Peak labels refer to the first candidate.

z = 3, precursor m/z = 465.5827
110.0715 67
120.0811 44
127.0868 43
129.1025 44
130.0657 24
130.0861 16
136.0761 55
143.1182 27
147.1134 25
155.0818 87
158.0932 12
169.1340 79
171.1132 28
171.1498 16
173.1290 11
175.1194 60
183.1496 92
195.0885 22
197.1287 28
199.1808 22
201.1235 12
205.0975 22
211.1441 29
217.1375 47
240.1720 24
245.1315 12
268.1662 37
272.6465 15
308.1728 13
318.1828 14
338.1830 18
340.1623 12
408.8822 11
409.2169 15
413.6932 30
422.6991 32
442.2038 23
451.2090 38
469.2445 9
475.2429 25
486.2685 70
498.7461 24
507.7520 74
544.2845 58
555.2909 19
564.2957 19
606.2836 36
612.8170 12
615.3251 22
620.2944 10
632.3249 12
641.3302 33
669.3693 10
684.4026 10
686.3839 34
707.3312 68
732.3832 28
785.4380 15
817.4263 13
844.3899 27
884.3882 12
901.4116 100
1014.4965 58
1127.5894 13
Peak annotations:
m/z 110.0715: H immonium
m/z 127.0868: int GP-CO
m/z 136.0761: Y immonium
m/z 143.1182: a2
m/z 155.0818: int GP
m/z 158.0932: y1-NH3
m/z 171.1132: b2
m/z 175.1194: y1
m/z 183.1496: int PI-CO
m/z 195.0885: int GH
m/z 211.1441: int PI
m/z 240.1720: a3
m/z 268.1662: b3
m/z 308.1728: int LGH
m/z 338.1830: y2
m/z 408.8822: y10³⁺
m/z 409.2169: int LGHT
m/z 413.6932: y6-H2O²⁺
m/z 422.6991: y6²⁺
m/z 442.2038: y7-H2O²⁺
m/z 451.2090: y7²⁺
m/z 475.2429: y3
m/z 498.7461: y8-H2O²⁺
m/z 507.7520: y8²⁺
m/z 555.2909: y9-H2O²⁺
m/z 564.2957: y9²⁺
m/z 606.2836: y4
m/z 612.8170: y10²⁺
m/z 632.3249: y11-H2O²⁺
m/z 641.3302: y11²⁺
m/z 707.3312: y5
m/z 844.3899: y6
m/z 884.3882: y7-NH3
m/z 901.4116: y7
m/z 1014.4965: y8
m/z 1127.5894: y9
Peptide: IGPILGHTMHYR
Probability correct: 50%
Lower-ranked matches: IGPLLGHTMHYR - 50%
Measured neutral mass: 1393.726 Da

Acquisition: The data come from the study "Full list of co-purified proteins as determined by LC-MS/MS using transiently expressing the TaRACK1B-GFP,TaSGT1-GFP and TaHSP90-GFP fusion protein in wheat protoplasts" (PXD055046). Sample species: Triticum aestivum. Recorded for this sample: material: protoplasts; genotype: transient expression of TaSGT1-GFP; treatment: bait TaSGT1-GFP; time: 16 h after transfection; extract: immunoprecipitation eluate. The digestion used trypsin. For these spectra the fragmentation method was HCD.